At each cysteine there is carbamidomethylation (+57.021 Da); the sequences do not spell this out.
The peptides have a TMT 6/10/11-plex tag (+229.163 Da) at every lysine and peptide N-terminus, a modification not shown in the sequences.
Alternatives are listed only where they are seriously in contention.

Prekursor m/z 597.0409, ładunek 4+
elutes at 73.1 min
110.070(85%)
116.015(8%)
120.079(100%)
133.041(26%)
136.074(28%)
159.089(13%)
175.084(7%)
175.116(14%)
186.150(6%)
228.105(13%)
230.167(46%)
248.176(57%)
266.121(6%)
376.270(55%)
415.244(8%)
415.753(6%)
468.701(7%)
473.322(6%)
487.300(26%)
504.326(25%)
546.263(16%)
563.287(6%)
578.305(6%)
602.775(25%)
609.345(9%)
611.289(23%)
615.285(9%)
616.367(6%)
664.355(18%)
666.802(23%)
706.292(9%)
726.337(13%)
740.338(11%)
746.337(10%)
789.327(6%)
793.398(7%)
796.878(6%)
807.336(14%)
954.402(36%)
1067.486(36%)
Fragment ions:
ion	m/z
y1 +K	376.270
y2 +Q	504.326
y3 +C	664.355
y4 +E	793.398
b4	546.263
b5 +C	706.292
b6 +T	807.336
b7 +F	954.402
b8 +I	1067.486
b9 2+ +H	602.775
b10 2+ +Q	666.802
b11 2+ +F	740.338
b12 2+ +L	796.878
y2-NH3	487.300
b6-H2O	789.327
internal HQ	266.121
imm. H	110.070
imm. F	120.079
imm. C(cam)	133.041
cleaved tag	230.167
Likeliest peptide: SGGDCTFIHQFLECQK, probability 0.99
Formula: C98[13C]8H163N25[15N]2O31S2 | Theoretical neutral mass: 2384.1659 Da | Precursor mass error: -13.1 ppm | Matched intensity: 69% | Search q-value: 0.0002 | Protein: Sarcolemmal membrane-associated protein (Slmap, Q3URD3) | Location: 419-434 | Protein's organism: Mus musculus | Observed mass: 2384.134 Da

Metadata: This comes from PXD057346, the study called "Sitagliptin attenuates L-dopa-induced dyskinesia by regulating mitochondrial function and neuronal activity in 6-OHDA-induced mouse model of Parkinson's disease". Sampled organism(s): Mus musculus. The sample: run type: fraction series; material: striatum; mixed conditions: vehicle + L-dopa and sitagliptin + L-dopa; fraction: fraction 07. The protease here was trypsin. How were the spectra acquired? On Orbitrap Exploris 240, using HCD.